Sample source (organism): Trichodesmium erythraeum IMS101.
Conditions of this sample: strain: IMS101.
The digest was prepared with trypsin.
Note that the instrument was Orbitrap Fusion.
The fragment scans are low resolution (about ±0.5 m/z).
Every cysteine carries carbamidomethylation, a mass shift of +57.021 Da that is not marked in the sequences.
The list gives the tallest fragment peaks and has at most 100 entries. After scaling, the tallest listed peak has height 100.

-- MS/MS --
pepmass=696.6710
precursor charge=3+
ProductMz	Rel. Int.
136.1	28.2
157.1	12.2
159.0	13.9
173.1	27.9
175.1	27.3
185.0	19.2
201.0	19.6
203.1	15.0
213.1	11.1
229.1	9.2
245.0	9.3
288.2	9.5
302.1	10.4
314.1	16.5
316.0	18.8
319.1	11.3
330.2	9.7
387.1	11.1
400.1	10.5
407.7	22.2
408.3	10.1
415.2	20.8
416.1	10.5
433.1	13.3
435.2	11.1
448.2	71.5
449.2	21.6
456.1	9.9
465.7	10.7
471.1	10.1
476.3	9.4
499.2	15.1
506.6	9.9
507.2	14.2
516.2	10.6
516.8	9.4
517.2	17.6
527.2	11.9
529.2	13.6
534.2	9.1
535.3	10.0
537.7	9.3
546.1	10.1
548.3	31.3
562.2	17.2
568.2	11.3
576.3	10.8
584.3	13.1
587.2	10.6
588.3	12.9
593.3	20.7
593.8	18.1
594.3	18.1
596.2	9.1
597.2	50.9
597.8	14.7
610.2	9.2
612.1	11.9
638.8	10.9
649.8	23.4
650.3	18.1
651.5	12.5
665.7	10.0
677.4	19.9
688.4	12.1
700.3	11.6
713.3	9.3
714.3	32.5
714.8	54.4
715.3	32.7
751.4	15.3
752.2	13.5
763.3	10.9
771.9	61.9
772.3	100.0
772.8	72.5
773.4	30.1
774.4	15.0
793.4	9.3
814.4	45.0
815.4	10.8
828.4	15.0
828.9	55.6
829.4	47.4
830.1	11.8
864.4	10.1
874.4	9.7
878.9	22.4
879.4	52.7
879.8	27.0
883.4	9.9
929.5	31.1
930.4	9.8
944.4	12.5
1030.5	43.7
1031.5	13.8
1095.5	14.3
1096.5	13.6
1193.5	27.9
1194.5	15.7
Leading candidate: DSETIDEIQQRPLDWSR (high, 99%)
Monoisotopic mass: 2086.9920 Da
Precursor mass error: -0.4 ppm
Bonds covered: 10 of 16
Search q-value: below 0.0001
Species: Trichodesmium erythraeum
Measured neutral mass: 2086.991 Da
Order not shown by the fragments: D1-S2, E7-I8, R11-D14, W15-S16
Assigned peaks: {"y3": 448.2, "y12++": 771.9, "y13++": 828.9, "y11++": 714.8, "y14++": 879.4, "y7": 929.5, "y1": 175.1, "y3 13C": 449.2, "b4-H2O": 415.2, "y9++": 593.3, "b2-H2O": 185.0, "b3-H2O": 314.1, "b2": 203.1, "Imm-W": 159.0, "y8++": 529.2, "b4": 433.1, "y1-H2O": 157.1, "b9++": 516.2, "y7 13C": 930.4}